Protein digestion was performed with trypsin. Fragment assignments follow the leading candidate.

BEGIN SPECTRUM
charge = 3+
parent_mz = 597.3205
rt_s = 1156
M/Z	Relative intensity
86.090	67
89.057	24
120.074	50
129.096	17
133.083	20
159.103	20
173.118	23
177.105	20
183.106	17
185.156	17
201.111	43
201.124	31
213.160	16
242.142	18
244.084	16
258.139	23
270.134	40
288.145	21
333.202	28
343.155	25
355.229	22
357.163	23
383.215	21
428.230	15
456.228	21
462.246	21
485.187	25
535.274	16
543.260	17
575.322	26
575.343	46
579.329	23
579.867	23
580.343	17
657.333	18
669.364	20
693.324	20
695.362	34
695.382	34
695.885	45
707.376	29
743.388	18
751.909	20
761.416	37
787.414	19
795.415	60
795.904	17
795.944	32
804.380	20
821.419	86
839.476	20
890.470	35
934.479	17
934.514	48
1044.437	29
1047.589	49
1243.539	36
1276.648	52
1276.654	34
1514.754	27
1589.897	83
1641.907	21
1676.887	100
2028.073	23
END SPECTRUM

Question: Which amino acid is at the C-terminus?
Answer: That is lysine (K).

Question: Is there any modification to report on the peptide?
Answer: None to report.

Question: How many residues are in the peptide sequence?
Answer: 15 amino acid residues.

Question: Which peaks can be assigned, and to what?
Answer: y4 579.329, y5 707.376, y6 821.419, y7 934.514, y8 1047.589, y10 1276.654, y11^2 695.382, y12^2 751.909, y14 1676.887, b2 201.124, b7 743.388, y2-H2O 258.139, y6-NH3 804.380, y11^2+i 695.885

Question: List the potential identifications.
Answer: LSSLLNDLINQFREK
Reliability: 0.99

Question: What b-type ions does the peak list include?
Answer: b2 and b7.

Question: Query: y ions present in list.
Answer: y4, y5, y6, y7, y8, y10, y11, y12 and y14.

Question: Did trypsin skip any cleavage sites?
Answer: 1 missed: after R13.

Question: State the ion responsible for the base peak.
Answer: m/z 1676.887 = y14; the last 14 residues (SSLLNDLINQFREK), charge 1+.